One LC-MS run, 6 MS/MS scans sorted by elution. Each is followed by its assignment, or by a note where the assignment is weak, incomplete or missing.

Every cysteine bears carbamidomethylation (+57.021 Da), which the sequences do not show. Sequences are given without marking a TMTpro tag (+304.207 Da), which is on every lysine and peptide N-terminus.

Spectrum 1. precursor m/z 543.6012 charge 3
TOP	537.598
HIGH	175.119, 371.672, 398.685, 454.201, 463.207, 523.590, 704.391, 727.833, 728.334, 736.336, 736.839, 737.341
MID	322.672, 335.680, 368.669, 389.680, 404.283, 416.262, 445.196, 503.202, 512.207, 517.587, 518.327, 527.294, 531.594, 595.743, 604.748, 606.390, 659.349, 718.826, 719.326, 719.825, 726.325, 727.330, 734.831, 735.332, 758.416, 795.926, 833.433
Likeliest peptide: VNADEVGGEALGR with a calcium ion in place of two protons (+37.947 Da); the site is not settled [fairly confident]
Neutral mass: 1627.782 Da
Fragment matches: 175.119: y(1), 404.283: b(1), 416.262: y(4), 454.201: y(9)-H2O++, 463.207: y(9)++, 512.207: y(10)-NH3++, 518.327: b(2), 527.294: y(5)-H2O, 537.598: parent-H2O+++, 604.748: y(12)-NH3++, 659.349: y(7), 704.391: b(4), 758.416: y(8)

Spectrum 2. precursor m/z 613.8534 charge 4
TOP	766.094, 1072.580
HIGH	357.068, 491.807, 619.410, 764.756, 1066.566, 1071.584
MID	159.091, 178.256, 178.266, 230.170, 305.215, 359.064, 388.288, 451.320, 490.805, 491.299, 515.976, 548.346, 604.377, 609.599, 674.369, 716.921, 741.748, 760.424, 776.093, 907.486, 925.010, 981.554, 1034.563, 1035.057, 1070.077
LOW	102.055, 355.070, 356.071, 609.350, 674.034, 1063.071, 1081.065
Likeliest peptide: WLSSEIEETKPAK with a sodium ion in place of a proton (+21.982 Da); the site is not settled [fairly confident]
Taxon: Mus musculus
Neutral mass: 2451.384 Da
Fragment matches: 102.055: imm E, 159.091: imm W, 305.215: tag ion, 451.320: y(1), 491.299: b(1), 515.976: y(8)+++, 604.377: b(2), 609.350: parent-H2O++++, 609.599: parent-NH3++++, 619.410: y(3), 716.921: y(7)++, 760.424: b(4)-H2O, 907.486: b(5), 925.010: y(11)++, 981.554: y(12)++

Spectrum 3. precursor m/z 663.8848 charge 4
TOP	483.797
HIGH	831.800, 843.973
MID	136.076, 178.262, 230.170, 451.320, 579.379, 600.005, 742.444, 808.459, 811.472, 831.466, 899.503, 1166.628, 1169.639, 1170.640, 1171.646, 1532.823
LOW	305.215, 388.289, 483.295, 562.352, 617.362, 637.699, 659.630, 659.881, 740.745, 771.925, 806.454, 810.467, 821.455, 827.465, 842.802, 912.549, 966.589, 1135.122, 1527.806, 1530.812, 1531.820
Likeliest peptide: NKDPLNETVVGLYQK with a sodium ion in place of a proton (+21.982 Da) (unlocalised) [fairly confident]
Neutral mass: 2651.510 Da
Fragment matches: 136.076: imm Y, 305.215: tag ion, 451.320: y(1), 483.797: b(3)++, 562.352: y(2)-NH3, 579.379: y(2), 659.630: parent-NH3++++, 659.881: parent-NH3++++ isotope, 742.444: y(3), 771.925: b(8)++, 821.455: b(9)++, 843.973: y(12)++, 899.503: b(11)++, 912.549: y(5), 966.589: b(3)

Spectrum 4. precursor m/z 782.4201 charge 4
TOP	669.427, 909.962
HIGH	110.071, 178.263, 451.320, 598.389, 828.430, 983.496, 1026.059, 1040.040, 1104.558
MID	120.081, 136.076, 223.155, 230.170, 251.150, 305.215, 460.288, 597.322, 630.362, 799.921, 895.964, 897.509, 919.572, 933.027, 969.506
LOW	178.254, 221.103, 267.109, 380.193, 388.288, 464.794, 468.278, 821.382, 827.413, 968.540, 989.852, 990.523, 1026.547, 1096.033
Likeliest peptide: YETEKNN[-17.0265]GAGYFLEHLAFK [doubtful]; else YETEKN[-17.0265]NGAGYFLEHLAFK [doubtful]
The site of the modification is ambiguous.
Neutral mass: 3125.651 Da
Fragment matches under the best match: 110.071: imm H, 120.081: imm F, 136.076: imm Y, 223.155: int(HL-CO), 251.150: int(HL), 267.109: int(EH), 305.215: tag ion, 380.193: int(LEH), 451.320: y(1), 460.288: y(5)++, 468.278: b(1), 597.322: b(2), 598.389: y(2), 630.362: b(5)++, 669.427: y(3), 799.921: b(9)++, 827.413: b(4), 828.430: b(10)++, 909.962: b(11)++, 919.572: y(5), 983.496: b(12)++, 1040.040: b(13)++, 1104.558: b(14)++

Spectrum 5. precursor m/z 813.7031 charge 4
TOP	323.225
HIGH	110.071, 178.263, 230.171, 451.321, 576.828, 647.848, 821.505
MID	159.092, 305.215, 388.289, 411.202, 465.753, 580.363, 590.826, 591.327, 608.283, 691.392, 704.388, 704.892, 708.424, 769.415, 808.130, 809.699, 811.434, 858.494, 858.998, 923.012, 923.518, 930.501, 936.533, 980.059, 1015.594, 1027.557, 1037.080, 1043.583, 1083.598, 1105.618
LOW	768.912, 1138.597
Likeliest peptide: ELWQS[-18.0106]IHNLEAEKFDLQEK [tentative]; else E[-18.0106]LWQSIHNLEAEKFDLQEK [tentative]
The site of the modification is ambiguous.
Taxon: Mus musculus
Neutral mass: 3250.783 Da
Fragment matches under the best match: 110.071: imm H, 159.092: imm W, 305.215: tag ion, 451.321: y(1), 580.363: y(2), 590.826: b(7)++, 591.327: b(7)++ isotope, 647.848: b(8)++, 691.392: y(12)+++, 704.388: b(9)++, 704.892: b(9)++ isotope, 708.424: y(3), 768.912: b(10)++, 769.415: b(10)++ isotope, 821.505: y(4), 858.494: y(9)++, 858.998: y(9)++ isotope, 923.012: y(10)++, 923.518: y(10)++ isotope, 930.501: b(5), 936.533: y(5), 1015.594: a(6), 1043.583: b(6), 1083.598: y(6)

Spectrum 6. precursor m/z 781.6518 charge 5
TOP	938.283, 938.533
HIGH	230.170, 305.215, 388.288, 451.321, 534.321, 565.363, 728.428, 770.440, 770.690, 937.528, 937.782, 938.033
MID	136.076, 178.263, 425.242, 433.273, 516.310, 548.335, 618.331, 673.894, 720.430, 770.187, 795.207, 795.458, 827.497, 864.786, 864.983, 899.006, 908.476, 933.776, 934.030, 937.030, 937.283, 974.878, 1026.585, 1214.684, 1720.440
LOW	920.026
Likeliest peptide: GATPYGGVKLEDLIVKDGLTDVYNK, carrying a sodium ion in place of a proton (+21.982 Da) at an undetermined site [tentative]
Neutral mass: 3903.223 Da
Fragment matches: 136.076: imm Y, 305.215: tag ion, 433.273: b(2), 451.321: y(1), 516.310: b(3)-H2O, 534.321: b(3), 548.335: y(2)-NH3, 565.363: y(2), 720.430: b(9)++, 728.428: y(3), 827.497: y(4), 899.006: b(12)++, 908.476: b(7), 1026.585: b(21)+++

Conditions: The origin of the sample is Mus musculus. Sample conditions: material: heart. Proteolysis: trypsin. Measured on Orbitrap Fusion Lumos (HCD).